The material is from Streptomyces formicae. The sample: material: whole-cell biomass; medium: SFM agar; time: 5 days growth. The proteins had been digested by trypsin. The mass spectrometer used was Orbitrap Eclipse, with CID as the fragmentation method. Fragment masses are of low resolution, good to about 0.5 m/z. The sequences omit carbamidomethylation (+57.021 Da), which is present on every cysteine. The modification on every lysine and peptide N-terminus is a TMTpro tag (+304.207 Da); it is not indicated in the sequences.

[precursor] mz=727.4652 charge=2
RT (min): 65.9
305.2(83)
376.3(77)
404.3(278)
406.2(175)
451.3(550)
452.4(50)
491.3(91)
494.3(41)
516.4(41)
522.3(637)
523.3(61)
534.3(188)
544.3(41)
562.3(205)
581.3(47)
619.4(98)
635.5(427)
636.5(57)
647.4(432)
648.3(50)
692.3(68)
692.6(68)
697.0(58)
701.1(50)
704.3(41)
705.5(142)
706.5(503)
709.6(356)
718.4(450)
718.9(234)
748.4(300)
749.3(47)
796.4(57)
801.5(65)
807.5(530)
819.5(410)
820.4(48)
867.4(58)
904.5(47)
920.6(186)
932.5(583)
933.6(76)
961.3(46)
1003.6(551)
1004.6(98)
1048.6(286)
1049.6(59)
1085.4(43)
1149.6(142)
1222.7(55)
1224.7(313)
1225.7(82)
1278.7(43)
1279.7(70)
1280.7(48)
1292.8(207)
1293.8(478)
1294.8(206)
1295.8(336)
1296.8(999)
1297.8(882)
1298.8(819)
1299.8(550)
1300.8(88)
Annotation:
| m/z | ion |
|---|---|
| 522.3 | y2 |
| 932.5 | b6 |
| 1003.6 | b7 |
| 451.3 | y1 |
| 807.5 | y5 |
| 706.5 | y4 |
| 718.4 | precursor-H2O++ |
| 647.4 | b3 |
| 635.5 | y3 |
| 819.5 | b5 |
| 748.4 | b4 |
| 1048.6 | y7 |
| 404.3 | y5++ |
| 534.3 | b2 |
| 920.6 | y6 |
| 406.2 | b1 |
| 1004.6 | b7 M+1 |
| 619.4 | a3 |
| 933.6 | b6 M+1 |
| 801.5 | b5-H2O |
| 523.3 | y2 M+1 |
| 1049.6 | y7 M+1 |
| 636.5 | y3 M+1 |
| 452.4 | y1 M+1 |
| 648.3 | b3 M+1 |
| 820.4 | b5 M+1 |
| 749.3 | b4 M+1 |
| 904.5 | a6 |
| 516.4 | b2-H2O |
Rank 1: TQLTALAK
Reliability: 0.99
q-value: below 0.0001; Protein: Phosphoenolpyruvate-protein phosphotransferase (KY5_1120, A0A291Q3P3); Residues: 365-372; Precursor neutral mass: 1452.916 Da